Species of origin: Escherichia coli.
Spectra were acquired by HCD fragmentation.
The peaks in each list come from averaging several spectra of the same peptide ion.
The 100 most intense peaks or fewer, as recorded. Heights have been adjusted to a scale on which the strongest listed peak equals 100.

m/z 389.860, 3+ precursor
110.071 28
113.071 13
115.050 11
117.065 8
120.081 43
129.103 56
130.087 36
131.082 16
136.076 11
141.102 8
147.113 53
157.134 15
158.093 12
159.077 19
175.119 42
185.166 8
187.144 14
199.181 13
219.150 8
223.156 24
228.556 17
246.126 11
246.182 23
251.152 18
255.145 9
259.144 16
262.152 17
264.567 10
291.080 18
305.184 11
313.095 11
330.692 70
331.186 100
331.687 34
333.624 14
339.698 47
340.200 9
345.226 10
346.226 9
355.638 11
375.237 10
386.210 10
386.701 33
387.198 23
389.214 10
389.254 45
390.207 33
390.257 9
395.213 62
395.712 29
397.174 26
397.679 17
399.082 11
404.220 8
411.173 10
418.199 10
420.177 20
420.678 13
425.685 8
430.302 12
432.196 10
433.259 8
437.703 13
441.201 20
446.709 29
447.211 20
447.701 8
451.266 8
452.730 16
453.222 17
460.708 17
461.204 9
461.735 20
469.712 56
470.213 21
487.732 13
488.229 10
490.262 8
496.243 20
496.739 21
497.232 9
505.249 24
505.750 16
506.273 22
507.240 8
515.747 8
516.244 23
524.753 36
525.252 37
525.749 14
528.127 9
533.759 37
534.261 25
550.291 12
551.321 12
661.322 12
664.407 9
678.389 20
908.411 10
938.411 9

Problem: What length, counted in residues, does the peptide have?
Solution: 11 residues in total.

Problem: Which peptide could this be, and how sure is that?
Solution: TGSDEPLALVK plus a potassium ion in place of a proton (+37.956 Da), site not determined, secure, 99%

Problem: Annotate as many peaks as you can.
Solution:
y7-H2O^2: 395.213
y1-H2O: 129.103
y1: 147.113
y10^2: 533.759
y10-NH3^2: 525.252
y10-H2O^2: 524.753
y1-NH3: 130.087
y7-H2O^2 isotope: 395.712
y10^2 isotope: 534.261
y9^2: 505.249
y2: 246.182
y9-NH3^2: 496.739
y9-H2O^2: 496.243
y8^2: 461.735
b2: 159.077
y8-NH3^2: 453.222
a2: 131.082
y9^2 isotope: 505.750
y8-H2O^2: 452.730
y10-NH3^2 isotope: 525.749
y4: 430.302
b5: 528.127
y9-NH3^2 isotope: 497.232
y7^2: 404.220

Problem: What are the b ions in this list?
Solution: b2 and b5.

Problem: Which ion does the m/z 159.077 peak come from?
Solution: m/z 159.077 = b2; the first 2 residues (TG), charge 1+.